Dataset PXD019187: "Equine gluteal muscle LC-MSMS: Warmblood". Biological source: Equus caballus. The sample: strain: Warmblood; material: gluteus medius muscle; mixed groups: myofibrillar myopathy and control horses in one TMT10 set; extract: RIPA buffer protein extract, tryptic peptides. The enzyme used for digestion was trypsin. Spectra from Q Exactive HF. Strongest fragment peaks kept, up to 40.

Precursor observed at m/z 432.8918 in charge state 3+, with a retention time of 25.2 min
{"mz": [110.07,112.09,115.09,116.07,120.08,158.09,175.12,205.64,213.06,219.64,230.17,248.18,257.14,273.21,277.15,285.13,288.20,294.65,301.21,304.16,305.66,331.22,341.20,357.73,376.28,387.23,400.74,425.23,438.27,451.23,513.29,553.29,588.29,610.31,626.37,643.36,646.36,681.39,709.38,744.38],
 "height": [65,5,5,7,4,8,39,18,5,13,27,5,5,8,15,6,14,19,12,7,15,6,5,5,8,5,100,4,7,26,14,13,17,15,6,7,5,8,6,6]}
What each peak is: 175.12 -> y1, 304.16 -> y2, 451.23 -> y3, 588.29 -> y4, 294.65 -> y4++, 744.38 -> y6, 301.21 -> b1, 438.27 -> b2, 219.64 -> b2++, 553.29 -> b3, 277.15 -> b3++, 610.31 -> b4, 305.66 -> b4++, 709.38 -> b5, 158.09 -> y1-NH3, 273.21 -> a1, 681.39 -> a5, 257.14 -> internal HF-CO, 285.13 -> internal HF, 110.07 -> Imm-H, 112.09 -> Imm-R-NH3, 120.08 -> Imm-F, 230.17 -> tag ion
Match: [+229.1629]-AHDGVHFER - firm, 99%
Mods: a TMT 6/10/11-plex tag on the N-terminus | Error: -2.9 ppm | Backbone bonds with an ion: 8 of 8 | Residues whose order the peaks leave open: none